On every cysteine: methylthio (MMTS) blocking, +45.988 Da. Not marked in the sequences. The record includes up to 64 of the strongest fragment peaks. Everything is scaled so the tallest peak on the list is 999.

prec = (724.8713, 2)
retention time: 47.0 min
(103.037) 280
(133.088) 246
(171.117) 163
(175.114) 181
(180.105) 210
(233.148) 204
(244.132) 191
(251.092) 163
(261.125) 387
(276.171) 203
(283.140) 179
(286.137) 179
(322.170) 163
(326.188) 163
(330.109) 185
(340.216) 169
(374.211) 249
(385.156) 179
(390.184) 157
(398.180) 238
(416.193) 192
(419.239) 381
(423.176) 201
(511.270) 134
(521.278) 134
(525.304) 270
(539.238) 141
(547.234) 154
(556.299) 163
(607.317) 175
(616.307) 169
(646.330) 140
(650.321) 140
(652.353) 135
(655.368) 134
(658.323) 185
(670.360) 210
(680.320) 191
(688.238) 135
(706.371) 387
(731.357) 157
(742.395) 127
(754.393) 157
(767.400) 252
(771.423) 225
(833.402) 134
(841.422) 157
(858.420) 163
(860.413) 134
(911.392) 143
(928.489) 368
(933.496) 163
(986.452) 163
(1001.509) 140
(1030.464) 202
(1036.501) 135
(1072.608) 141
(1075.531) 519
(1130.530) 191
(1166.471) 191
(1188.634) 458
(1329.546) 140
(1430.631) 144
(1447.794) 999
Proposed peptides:
- IM(ox)LFSGEVHPFR: 0.99
Modifications: oxidation on M2; Molecular formula: C67H101N17O17S; Calculated monoisotopic mass: 1447.7282 Da; Mass error: -0.1 ppm; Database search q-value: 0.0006; Neutral mass: 1447.728 Da; Stretches of unproven order: I1-M2, S5-E7, P10-R12
Interpreted peaks: 261.125 b2; 374.211 b3; 419.239 y3; 521.278 b4; 556.299 y4; 655.368 y5; 1075.531 y9

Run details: Proteolysis was carried out with trypsin. The mass spectrometer was TripleTOF 5600.